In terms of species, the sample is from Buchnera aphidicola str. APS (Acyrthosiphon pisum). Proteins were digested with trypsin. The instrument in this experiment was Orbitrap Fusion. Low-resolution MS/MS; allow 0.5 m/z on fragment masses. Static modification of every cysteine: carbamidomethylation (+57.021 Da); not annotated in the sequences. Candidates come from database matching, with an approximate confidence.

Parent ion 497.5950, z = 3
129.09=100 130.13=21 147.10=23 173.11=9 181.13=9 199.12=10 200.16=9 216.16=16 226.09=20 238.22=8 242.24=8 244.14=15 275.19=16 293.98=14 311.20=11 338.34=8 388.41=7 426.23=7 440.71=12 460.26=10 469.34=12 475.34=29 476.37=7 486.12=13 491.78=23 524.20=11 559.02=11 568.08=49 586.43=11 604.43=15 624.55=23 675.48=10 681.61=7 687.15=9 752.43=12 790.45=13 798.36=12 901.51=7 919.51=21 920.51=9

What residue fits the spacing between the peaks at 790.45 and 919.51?
Difference 129.06, in line with glutamate (E) (residue mass 129.04).

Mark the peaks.
147.10: y1
275.19: y2
388.41: y3
475.34: y4
238.22: y4²⁺
604.43: y5
675.48: y6
338.34: y6²⁺
790.45: y7
919.51: y8
460.26: y8²⁺
524.20: y9²⁺
568.08: y10²⁺
624.55: y11²⁺
681.61: y12²⁺
244.14: b2
129.09: y1-H2O
586.43: y5-H2O
901.51: y8-H2O
426.23: b4-H2O
798.36: b7-H2O
216.16: a2
226.09: b2-H2O or y6³⁺
491.78: p-H2O³⁺
476.37: y4 iso1
920.51: y8 iso1

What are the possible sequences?
ENISKEDAESLKK, probability 0.99